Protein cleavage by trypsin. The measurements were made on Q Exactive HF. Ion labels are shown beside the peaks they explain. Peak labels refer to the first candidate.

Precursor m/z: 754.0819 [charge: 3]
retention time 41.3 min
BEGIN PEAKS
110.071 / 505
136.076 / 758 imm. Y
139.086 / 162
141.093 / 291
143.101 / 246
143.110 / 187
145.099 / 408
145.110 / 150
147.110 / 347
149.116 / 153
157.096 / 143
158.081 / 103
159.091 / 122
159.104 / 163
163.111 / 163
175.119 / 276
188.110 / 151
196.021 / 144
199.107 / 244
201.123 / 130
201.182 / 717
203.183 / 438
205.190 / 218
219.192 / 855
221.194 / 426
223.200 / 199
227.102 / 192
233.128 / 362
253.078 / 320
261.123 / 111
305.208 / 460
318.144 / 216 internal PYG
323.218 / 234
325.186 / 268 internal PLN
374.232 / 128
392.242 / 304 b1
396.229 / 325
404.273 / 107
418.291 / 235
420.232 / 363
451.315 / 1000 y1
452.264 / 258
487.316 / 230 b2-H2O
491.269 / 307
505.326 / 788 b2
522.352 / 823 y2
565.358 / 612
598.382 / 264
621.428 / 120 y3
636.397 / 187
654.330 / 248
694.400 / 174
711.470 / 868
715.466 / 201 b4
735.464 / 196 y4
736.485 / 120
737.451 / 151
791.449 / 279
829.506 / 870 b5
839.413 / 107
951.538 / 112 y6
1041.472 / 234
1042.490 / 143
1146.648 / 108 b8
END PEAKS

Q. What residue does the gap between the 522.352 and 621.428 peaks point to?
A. The interval measures 99.076 and matches valine (V), residue mass 99.068.

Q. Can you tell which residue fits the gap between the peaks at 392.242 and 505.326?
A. Delta = 113.084; match: leucine or isoleucine (L/I) (residue mass 113.084).

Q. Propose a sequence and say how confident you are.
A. {"[+304.2054]-SIPLNPYGYSENVAK[+304.2054]": "very high, 99%"}